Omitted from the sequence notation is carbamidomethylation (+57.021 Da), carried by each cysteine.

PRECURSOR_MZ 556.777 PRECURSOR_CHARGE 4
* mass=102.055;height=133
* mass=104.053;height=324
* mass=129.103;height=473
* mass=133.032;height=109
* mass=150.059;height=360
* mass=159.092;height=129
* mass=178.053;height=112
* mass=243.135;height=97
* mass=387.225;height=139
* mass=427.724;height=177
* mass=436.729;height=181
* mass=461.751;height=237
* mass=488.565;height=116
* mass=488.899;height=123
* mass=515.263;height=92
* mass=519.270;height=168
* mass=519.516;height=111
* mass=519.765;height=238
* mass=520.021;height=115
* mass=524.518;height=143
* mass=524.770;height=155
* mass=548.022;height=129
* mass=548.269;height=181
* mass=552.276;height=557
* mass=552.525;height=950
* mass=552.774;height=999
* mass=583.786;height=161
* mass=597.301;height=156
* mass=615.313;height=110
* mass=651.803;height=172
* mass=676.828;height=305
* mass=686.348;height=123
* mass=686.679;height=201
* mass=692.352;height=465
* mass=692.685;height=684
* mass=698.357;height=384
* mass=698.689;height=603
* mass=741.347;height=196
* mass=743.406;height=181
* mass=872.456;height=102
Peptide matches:
#1 EERLSKEWEDSKRWSKM | 0.90
Elemental formula: C96H150N28O31S
Calculated mass: 2223.0743 Da
Bond coverage: 8 of 16
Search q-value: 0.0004
Source protein: Chromogranin-A (CHGA, P10645)
Residues: 329-345
Peak annotations:
| m/z | ion |
|---|---|
| 150.059 | y1 +M |
| 461.751 | y7^2+ |
| 519.270 | y8^2+ +D |
| 583.786 | y9^2+ +E |
| 676.828 | y10^2+ +W |
| 741.347 | y11^2+ +E |
| 524.518 | y16^4+ |
| 615.313 | b5 |
| 743.406 | b6 +K |
| 872.456 | b7 +E |
| 436.729 | b7^2+ |
| 651.803 | b10^2+ +WED |
| 692.352 | b16^3+ |
| 597.301 | b5-18 |
| 427.724 | b7-18^2+ |
| 102.055 | a1 |
| 552.276 | prec-18^4+ |
| 552.525 | prec-17^4+ |
| 104.053 | immonium M |
| 159.092 | immonium W |
| 524.770 | y16^4+ isotope |
| 552.774 | prec-17^4+ isotope |
| 692.685 | b16^3+ isotope |

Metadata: The specimen is from Homo sapiens. Conditions of this sample: genotype: wild type. The samples were not digested with a protease. Instrument for these spectra: Orbitrap Exploris 480.